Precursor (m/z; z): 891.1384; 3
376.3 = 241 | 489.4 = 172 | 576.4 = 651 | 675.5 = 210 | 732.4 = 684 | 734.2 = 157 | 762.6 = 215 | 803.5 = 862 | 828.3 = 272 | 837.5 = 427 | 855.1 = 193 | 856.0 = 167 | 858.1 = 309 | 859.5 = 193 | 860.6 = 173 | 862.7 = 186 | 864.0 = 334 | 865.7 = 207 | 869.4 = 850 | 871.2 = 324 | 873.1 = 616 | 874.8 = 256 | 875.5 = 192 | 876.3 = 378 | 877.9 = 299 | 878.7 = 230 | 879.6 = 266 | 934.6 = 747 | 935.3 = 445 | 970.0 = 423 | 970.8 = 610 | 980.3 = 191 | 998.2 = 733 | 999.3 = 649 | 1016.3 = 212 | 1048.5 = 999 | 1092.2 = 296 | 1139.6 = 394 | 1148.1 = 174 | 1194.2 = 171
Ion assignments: y_1+ +K[TMT6plex] (376.3), y_2+ +L (489.4), y_3+ +S (576.4), y_4+ +V (675.5), y_5+ +G (732.4), y_6+ +A (803.5), y_14++ (837.5), b_12++ (734.2), b_14++ +GM (828.3), b_16++ +NV (935.3), b_17++ +A (970.8), b_19++ +GV (1048.5), b_20++ +S (1092.2), b_21-H2O++ (1139.6)
Leading candidate: [TMT6plex]-GEHGDSSVPVWSGMNVAGVSLK[TMT6plex]
Chance of being right: 0.99
Theoretical neutral mass: 2670.3841 Da
Bonds covered: 9 of 21
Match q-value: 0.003
Species: Homo sapiens
Precursor neutral mass: 2670.393 Da
Order not fixed by the main ion series: G1-V8, P9-S12, G13-M14, N15-V16

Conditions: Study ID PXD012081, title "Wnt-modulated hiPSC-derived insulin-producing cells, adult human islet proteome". Sample organism: Homo sapiens. Sample details: run type: fraction series; material: hiPSC-derived pancreatic endocrine cells and adult pancreatic islets (mixed in TMT pool); extract: basic pH reversed-phase peptide fraction. Protease: trypsin. Fragment spectra were generated by CID and measured on Orbitrap Fusion. Fragment m/z values are accurate only to about 0.5.